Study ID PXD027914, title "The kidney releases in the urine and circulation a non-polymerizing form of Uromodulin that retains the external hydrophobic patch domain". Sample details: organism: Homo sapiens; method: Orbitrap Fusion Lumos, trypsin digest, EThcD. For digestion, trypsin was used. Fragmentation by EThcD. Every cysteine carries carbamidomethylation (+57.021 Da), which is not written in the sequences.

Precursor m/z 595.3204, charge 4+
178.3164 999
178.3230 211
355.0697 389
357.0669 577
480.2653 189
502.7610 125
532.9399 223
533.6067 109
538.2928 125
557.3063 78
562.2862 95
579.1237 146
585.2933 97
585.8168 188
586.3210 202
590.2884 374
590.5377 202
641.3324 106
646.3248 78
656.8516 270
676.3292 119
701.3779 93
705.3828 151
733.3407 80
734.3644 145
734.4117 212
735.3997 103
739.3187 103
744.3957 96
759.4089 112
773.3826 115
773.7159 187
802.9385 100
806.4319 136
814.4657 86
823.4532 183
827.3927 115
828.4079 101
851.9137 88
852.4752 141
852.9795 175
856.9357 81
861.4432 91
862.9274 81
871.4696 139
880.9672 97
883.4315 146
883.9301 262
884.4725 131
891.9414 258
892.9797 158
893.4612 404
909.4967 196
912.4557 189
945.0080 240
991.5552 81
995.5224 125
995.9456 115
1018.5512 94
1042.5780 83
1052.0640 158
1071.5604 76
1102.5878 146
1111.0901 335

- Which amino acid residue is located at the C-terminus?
  R, that is, arginine.

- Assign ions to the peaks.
  562.29 is z5, 676.33 is z6, 912.46 is z8, 646.32 is z11 2+, 759.41 is z13 2+, 823.45 is z14 2+, 880.97 is z15 2+, 995.52 is z17 2+, 1052.06 is z18 2+, 734.36 is c7, 734.41 is c13 2+, 802.94 is c14 2+, 852.48 is c15 2+, 909.50 is c16 2+, 945.01 is c17 2+, 1018.55 is c18 2+, 1111.09 is c20 2+, 585.29 is b6-NH3, 828.41 is b8-NH3, 852.98 is c15 2+ M+1

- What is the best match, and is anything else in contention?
  TGTLTQDKIILEHHVNAFGQR (confidence 0.99)

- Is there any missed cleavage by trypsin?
  The sequence shows 1: after K8.

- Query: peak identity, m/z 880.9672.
  Ion: z15 2+. m/z: 880.9672. Corresponds to the last 15 residues (DKIILEHHVNAFGQR), charge 2+.

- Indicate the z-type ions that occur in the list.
  z5, z6, z8, z11, z13, z14, z15, z17 and z18.